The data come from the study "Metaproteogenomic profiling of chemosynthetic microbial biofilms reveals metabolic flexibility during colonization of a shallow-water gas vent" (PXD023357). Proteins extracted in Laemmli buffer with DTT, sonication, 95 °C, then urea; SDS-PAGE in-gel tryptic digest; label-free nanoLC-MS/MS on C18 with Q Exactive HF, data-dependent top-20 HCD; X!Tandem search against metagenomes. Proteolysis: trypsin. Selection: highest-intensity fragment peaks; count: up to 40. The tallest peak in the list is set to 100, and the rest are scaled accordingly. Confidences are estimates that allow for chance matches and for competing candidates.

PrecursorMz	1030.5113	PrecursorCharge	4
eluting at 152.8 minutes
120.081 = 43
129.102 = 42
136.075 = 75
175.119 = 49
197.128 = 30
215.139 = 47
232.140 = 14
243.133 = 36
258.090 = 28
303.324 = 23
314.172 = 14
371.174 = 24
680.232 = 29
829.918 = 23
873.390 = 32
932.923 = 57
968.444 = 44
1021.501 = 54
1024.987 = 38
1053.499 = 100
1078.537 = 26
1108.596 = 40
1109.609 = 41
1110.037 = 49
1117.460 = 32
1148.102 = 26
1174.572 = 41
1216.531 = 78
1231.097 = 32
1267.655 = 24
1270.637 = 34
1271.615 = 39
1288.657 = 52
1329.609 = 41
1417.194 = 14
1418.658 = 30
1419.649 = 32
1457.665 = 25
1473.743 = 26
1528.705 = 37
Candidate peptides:
  ELGPTYIHLYTPC[Carbamidomethyl]ILEIGLAANEGLWEM[Oxidation]KEQDKDR	90%
Chemical formula: C183H284N46O58S2 | Precursor error: +0.8 ppm | Matched intensity: 52% | Backbone bonds with an ion: 10 of 34 | Observed mass: 4118.016 Da
Peak annotations: 175.119 [y1]; 932.923 [y15 2+]; 968.444 [y16 2+]; 1024.987 [y17 2+]; 1053.499 [y18 2+]; 1110.037 [y19 2+]; 1174.572 [y20 2+]; 1231.097 [y21 2+]; 243.133 [b2]; 1288.657 [b11]; 829.918 [b14 2+]; 1021.501 [y18-CH4SO 2+]; 1270.637 [b11-H2O]; 215.139 [a2]; 258.090 [int PC[Carbamidomethyl]]; 371.174 [int PC[Carbamidomethyl]I]; 136.075 [Y immonium]